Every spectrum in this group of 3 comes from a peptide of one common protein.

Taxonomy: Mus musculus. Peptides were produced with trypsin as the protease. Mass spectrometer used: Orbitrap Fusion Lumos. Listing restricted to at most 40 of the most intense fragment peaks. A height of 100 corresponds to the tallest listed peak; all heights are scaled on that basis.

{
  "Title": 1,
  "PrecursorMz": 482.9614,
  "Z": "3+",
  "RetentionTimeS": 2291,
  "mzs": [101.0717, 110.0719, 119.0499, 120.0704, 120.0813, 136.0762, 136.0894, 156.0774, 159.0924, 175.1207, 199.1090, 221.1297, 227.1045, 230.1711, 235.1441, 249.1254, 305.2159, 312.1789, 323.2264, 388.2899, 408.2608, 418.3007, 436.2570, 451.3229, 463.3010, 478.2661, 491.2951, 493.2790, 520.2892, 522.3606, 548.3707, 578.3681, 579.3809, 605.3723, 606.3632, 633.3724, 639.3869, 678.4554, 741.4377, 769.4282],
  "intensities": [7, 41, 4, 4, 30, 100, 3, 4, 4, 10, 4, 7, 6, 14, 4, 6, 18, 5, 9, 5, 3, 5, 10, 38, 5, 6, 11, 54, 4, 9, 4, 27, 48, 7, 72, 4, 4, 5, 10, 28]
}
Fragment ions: 136.0762: imm(Y), 305.2159: whole tag, 408.2608: a1, 436.2570: b1, 451.3229: y1, 493.2790: b2, 522.3606: y2, 578.3681: a3, 579.3809: y3, 606.3632: b3, 678.4554: y4, 741.4377: a4, 769.4282: b4
Proposed peptide: (tmtpro)-MGIYVGAK(tmtpro)
Estimated probability: 99%

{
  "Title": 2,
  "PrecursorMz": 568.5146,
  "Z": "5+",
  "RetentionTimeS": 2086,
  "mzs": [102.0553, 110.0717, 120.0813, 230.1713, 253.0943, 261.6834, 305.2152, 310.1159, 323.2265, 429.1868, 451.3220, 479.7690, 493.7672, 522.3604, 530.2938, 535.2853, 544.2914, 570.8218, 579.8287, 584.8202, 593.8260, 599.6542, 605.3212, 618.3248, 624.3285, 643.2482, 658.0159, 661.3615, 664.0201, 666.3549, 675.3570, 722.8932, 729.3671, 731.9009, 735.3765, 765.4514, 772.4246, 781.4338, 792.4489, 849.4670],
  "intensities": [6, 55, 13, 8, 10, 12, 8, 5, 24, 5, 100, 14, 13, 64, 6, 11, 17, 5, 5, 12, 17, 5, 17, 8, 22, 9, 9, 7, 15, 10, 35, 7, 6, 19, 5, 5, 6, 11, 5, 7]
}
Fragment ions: 102.0553: imm(E), 110.0717: imm(H), 120.0813: imm(F), 253.0943: int(HD), 261.6834: y2(2+), 305.2152: whole tag, 310.1159: int(HDG), 451.3220: y1, 493.7672: b7(2+), 522.3604: y2, 535.2853: b8-H2O(2+), 544.2914: b8(2+), 570.8218: y8(2+), 584.8202: b9-H2O(2+), 593.8260: b9(2+), 605.3212: b14(3+), 624.3285: b15(3+), 666.3549: b10-H2O(2+), 675.3570: b10(2+), 722.8932: b11-H2O(2+), 731.9009: b11(2+), 735.3765: b18(3+), 772.4246: b12-H2O(2+), 781.4338: b12(2+), 792.4489: b5, 849.4670: b6
Proposed peptide: (tmtpro)-TGISEGHTVYIVHDGFEGLAK(tmtpro)
Estimated probability: 99%

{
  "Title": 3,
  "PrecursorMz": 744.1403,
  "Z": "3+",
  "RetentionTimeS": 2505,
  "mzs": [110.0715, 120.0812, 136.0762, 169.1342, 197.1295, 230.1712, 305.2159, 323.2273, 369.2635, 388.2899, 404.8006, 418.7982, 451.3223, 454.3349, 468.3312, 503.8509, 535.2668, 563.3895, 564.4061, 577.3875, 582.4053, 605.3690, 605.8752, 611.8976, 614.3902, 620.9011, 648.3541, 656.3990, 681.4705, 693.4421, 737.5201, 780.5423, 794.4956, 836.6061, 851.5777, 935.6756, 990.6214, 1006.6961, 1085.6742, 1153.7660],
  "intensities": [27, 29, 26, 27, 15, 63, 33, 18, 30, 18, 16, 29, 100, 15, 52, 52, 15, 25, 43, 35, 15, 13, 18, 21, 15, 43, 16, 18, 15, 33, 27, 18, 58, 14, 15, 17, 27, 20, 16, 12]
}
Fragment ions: 120.0812: imm(F), 169.1342: int(PV-CO), 197.1295: int(PV), 305.2159: whole tag, 369.2635: b1(2+), 418.7982: b2(2+), 451.3223: y1, 468.3312: b3(2+), 503.8509: b4(2+), 564.4061: y2, 577.3875: b5(2+), 611.8976: b6-H2O(2+), 620.9011: b6(2+), 737.5201: b1, 794.4956: y4, 990.6214: y6, 1006.6961: b4, 1153.7660: b5
Proposed peptide: (tmtpro)-K(tmtpro)VVAFSPVTELK(tmtpro)
Estimated probability: 99%

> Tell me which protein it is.
ATP-dependent 6-phosphofructokinase, liver type (Pfkl, P12382).

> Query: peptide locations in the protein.
MGIYVGAK (40-47), TGISEGHTVYIVHDGFEGLAK (424-444), KVVAFSPVTELK (715-726).

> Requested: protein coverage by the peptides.
5% (41 of 780 residues).